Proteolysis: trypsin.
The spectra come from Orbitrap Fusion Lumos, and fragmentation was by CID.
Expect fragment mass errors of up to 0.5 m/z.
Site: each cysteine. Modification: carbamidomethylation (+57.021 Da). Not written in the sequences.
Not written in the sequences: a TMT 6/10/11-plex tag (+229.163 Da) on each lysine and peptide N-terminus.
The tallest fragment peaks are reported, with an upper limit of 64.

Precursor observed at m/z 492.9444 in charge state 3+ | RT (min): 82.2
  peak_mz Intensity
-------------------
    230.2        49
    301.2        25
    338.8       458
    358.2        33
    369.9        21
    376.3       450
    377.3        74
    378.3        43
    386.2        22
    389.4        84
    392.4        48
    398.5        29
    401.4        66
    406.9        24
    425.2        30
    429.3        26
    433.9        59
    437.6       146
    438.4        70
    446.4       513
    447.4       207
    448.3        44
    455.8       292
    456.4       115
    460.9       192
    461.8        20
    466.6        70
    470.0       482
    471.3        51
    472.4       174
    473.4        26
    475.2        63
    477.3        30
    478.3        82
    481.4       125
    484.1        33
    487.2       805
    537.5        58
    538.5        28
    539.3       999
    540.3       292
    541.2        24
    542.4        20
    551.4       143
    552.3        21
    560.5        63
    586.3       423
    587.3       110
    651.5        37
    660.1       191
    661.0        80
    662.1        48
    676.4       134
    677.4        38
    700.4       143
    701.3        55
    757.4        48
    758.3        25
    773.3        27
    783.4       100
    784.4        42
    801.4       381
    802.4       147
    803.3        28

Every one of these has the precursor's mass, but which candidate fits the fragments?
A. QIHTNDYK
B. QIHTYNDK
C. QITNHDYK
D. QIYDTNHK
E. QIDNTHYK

It's E: QIDNTHYK. Matched fragment ions of the b and y series: 7 for A, 5 for B, 7 for C, 5 for D and 14 for E.

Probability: 99%
Peak identities: y3++ 338.8; b1 358.2; y1 376.3; y1 isotope 377.3; y4++ 389.4; y5++ 446.4; b6-H2O++ 460.9; b6++ 470.0; b2 471.3; precursor-H2O+++ 487.2; y2 539.3; y2 isotope 540.3; b7++ or y7-H2O++ 551.4; y7++ 560.5; b3 586.3; b3 isotope 587.3; y3 676.4; y3 isotope 677.4; b4 700.4; b4 isotope 701.3; b5-H2O 783.4; b5 801.4; b5 isotope 802.4